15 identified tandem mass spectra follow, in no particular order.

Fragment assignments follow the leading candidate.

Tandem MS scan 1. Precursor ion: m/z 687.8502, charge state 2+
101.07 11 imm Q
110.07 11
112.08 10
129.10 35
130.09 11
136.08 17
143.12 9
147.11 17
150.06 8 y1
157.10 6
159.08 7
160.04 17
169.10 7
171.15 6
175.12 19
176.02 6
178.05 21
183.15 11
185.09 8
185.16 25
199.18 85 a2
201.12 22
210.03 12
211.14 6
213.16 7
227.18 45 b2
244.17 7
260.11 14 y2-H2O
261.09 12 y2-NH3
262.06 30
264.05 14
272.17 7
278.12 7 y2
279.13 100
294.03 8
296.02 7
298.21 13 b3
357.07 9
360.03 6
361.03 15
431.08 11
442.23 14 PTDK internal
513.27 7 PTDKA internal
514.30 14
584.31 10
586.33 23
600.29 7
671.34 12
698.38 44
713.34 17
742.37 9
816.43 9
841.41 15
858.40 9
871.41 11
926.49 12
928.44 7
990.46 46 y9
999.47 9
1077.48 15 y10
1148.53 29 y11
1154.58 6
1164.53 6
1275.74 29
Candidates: {"LIASPTDKAAEQM": "99%"}
Mass error: -0.2 ppm

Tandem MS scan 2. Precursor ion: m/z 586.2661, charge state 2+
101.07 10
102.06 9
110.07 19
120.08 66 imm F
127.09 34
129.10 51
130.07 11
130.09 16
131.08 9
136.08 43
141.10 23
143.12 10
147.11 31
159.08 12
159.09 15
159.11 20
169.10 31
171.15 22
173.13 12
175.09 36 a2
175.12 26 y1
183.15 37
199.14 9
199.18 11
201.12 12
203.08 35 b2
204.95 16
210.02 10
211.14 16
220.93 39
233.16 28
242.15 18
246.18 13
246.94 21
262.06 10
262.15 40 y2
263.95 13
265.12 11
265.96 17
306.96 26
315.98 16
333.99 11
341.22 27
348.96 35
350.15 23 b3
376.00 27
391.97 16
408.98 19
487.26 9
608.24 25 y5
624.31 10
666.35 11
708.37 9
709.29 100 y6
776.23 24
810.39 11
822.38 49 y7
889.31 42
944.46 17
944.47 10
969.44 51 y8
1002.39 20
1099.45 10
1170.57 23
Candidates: {"AMFITC(cam)ADSR": "99%"}
Mass error: +1.3 ppm

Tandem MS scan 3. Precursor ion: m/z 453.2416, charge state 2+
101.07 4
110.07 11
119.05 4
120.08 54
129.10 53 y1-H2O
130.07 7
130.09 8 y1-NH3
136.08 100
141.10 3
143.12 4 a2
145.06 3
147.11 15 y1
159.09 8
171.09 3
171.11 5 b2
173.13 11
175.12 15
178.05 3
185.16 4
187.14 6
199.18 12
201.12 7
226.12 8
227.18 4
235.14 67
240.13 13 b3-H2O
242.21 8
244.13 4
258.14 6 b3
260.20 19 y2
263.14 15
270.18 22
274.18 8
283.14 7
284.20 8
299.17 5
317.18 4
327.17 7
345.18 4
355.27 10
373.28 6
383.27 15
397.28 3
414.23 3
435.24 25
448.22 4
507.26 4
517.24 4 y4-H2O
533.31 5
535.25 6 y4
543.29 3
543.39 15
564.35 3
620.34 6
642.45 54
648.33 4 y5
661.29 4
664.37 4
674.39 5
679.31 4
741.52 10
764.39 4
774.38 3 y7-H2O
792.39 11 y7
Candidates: {"LGSIC(cam)DLK": "85%"}
Mass error: -0.2 ppm

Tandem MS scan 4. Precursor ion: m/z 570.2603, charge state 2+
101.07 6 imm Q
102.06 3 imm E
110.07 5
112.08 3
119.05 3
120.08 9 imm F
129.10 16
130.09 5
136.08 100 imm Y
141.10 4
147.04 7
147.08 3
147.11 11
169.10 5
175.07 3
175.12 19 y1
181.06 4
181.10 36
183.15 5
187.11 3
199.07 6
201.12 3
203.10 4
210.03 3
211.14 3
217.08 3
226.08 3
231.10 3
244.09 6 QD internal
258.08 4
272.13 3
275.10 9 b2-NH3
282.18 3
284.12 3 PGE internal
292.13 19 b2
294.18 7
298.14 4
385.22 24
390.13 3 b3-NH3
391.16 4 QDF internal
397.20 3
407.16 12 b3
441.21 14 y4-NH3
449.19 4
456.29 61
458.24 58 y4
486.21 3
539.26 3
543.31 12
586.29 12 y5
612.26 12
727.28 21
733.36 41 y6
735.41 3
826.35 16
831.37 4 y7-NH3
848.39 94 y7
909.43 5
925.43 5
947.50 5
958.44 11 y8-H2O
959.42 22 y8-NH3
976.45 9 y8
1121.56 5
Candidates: {"YQDFQPGER": "99%"}
Mass error: +1.5 ppm

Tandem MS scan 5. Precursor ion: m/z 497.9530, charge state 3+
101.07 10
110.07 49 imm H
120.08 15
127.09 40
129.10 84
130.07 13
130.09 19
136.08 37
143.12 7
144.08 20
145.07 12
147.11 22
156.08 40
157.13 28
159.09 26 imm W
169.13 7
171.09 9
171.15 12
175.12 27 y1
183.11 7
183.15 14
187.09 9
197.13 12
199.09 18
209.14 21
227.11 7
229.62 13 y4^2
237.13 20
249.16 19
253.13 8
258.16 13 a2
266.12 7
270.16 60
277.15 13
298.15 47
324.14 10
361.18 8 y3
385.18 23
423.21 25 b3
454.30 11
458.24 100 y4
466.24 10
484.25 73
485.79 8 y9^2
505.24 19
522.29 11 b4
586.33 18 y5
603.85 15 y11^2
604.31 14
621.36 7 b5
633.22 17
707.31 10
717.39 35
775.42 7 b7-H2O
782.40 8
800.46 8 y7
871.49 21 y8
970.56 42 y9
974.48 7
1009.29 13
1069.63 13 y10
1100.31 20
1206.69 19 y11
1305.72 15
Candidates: {"VWHVVATLKPGER": "99%"}
Mass error: +0.9 ppm

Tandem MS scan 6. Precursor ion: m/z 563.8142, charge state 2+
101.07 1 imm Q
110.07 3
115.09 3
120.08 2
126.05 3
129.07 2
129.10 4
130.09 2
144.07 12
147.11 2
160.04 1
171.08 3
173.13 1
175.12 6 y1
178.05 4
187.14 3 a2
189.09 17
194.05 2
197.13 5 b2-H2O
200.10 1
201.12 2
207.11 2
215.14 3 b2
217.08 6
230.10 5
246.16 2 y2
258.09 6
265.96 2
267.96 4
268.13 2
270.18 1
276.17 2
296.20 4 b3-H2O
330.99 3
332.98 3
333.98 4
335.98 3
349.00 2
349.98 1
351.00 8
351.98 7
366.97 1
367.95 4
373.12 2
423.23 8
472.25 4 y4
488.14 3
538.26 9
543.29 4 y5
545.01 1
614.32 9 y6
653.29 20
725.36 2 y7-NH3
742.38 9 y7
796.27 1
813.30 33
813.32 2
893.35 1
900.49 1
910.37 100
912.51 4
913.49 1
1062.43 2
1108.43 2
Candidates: {"ITVAQAAPEAR": "90%"}
Mass error: -0.3 ppm

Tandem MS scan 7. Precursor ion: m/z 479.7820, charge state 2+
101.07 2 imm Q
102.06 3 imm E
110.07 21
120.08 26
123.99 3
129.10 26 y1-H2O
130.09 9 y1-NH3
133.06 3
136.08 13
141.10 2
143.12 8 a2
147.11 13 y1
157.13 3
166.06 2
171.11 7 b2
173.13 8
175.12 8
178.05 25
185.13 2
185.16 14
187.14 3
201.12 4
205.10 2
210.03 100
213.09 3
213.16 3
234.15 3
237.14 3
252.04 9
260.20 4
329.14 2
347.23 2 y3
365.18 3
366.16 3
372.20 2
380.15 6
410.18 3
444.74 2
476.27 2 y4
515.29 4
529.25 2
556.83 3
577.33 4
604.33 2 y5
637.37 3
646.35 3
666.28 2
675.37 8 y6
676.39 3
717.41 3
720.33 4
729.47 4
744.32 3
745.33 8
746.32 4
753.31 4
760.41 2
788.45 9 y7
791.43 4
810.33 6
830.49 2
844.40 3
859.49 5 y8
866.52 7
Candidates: {"VALAQEVTK": "90%"}
Mass error: -0.1 ppm

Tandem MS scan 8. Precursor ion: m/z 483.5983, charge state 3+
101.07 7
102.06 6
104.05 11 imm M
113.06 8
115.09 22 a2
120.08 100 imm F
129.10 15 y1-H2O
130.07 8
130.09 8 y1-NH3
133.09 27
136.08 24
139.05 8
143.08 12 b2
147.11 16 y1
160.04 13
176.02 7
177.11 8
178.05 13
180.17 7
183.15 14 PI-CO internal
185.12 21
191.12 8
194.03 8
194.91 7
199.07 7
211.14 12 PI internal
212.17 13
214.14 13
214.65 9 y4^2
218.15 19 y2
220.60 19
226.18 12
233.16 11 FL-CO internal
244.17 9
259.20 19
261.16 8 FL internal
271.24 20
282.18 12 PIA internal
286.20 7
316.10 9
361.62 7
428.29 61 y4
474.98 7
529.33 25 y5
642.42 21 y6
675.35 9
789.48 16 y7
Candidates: {"AADSMLAFLTPIAK": "99%"}
Mass error: -1.0 ppm

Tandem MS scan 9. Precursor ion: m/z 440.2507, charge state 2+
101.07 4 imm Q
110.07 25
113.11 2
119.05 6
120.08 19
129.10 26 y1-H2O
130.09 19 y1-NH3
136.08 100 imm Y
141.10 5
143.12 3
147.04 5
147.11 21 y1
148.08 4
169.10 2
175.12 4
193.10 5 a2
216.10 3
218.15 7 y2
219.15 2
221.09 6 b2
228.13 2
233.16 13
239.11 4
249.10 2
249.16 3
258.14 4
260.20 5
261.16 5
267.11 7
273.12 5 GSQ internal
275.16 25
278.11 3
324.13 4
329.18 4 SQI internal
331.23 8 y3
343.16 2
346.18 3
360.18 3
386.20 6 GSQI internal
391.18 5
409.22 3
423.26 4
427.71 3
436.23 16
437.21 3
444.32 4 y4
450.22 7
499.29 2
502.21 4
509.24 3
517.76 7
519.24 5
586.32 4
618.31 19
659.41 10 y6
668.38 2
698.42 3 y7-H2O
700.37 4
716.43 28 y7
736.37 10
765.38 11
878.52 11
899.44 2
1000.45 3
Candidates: {"YGSQILAK": "99%"}
Mass error: +0.8 ppm

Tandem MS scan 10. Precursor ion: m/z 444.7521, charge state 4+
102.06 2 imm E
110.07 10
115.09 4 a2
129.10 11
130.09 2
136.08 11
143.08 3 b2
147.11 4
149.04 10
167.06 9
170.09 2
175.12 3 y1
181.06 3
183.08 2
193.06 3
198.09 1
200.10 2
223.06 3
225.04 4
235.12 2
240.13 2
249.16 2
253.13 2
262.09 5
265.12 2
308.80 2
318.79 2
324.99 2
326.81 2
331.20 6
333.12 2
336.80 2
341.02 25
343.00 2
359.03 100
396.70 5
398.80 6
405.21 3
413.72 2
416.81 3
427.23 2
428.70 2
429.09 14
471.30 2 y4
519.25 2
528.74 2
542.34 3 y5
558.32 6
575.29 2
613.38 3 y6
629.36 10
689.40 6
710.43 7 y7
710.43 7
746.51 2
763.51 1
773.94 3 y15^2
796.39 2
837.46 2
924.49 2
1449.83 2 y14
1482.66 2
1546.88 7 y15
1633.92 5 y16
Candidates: {"AASPARPASEKPAAAKPR": "90%"}
Mass error: -0.5 ppm

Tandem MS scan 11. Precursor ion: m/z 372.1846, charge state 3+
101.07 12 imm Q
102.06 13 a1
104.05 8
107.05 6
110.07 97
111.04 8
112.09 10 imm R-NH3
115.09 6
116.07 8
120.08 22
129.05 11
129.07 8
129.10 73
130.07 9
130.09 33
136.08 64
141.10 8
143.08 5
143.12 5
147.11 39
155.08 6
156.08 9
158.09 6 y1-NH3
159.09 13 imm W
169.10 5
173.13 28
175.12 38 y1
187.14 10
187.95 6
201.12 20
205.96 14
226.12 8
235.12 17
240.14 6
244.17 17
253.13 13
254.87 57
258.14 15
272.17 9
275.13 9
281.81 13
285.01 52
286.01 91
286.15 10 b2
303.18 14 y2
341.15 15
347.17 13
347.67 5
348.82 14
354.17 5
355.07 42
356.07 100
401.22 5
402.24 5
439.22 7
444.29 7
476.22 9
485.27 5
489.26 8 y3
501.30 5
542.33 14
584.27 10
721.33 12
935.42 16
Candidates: {"ERPQDWQR": "90%"}
Mass error: +0.4 ppm

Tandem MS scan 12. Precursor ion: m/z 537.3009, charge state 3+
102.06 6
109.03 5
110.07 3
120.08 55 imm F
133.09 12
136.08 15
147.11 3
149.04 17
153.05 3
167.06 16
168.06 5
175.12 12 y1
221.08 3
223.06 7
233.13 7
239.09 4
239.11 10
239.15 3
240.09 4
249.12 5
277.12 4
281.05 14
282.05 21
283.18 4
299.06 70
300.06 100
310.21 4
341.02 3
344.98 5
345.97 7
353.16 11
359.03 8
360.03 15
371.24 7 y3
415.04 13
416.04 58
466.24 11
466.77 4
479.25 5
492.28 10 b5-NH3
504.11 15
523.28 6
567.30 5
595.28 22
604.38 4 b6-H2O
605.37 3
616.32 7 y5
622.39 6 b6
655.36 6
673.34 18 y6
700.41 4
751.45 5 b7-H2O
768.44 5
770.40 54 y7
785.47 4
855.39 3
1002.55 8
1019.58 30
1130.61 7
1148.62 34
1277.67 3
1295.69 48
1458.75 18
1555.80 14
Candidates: {"QPLIGLFAPGNMPVR": "90%"}
Mass error: -0.1 ppm

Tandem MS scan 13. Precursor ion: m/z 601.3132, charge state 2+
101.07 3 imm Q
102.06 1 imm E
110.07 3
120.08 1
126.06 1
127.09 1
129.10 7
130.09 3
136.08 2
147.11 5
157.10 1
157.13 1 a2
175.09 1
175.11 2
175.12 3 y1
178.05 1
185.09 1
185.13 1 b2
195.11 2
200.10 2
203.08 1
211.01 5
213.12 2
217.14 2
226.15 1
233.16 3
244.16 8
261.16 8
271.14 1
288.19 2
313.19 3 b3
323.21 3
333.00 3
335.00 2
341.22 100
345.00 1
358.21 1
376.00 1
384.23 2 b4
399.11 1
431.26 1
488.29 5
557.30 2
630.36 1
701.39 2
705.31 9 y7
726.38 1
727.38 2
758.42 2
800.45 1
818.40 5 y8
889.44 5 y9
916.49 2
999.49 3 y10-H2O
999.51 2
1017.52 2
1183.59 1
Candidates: {"IAQAIGEESAGR": "90%"}
Mass error: +1.6 ppm

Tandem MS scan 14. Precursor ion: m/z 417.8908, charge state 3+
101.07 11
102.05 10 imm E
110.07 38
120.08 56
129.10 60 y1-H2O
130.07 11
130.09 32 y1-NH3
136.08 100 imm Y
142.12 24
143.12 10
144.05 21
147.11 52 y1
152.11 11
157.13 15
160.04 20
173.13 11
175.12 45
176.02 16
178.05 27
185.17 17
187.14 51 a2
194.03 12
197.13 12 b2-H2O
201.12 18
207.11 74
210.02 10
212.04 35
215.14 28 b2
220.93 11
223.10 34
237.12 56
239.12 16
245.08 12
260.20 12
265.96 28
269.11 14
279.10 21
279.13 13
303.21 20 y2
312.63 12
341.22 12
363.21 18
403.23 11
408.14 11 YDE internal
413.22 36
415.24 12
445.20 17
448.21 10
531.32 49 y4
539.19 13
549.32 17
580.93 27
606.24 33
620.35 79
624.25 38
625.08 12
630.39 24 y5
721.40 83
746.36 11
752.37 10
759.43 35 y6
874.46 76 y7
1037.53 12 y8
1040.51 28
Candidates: {"LTYDEVLDRK": "99%"}
Mass error: -0.1 ppm

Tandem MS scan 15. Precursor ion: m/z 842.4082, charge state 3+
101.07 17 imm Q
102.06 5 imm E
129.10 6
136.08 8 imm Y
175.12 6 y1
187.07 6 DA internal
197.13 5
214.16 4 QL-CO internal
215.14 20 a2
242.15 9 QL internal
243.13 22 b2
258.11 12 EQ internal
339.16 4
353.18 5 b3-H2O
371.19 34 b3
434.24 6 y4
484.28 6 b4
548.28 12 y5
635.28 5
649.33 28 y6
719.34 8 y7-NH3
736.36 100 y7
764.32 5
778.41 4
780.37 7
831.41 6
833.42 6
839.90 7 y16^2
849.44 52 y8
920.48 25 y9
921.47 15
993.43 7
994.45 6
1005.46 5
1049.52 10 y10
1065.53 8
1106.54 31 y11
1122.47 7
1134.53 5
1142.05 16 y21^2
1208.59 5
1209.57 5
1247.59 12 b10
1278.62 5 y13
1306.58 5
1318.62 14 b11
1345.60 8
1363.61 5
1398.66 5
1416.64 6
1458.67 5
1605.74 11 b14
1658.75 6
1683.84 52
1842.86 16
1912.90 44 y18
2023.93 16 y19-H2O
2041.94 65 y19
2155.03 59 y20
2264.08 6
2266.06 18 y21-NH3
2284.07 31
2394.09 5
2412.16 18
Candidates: {"LEQLEAYREDATGEALSTNTGTR": "99%"}
Mass error: -0.5 ppm

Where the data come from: Protease used: trypsin. Peaks come from MaxQuant's processed lists, in which most multiply charged fragments are given as 1+.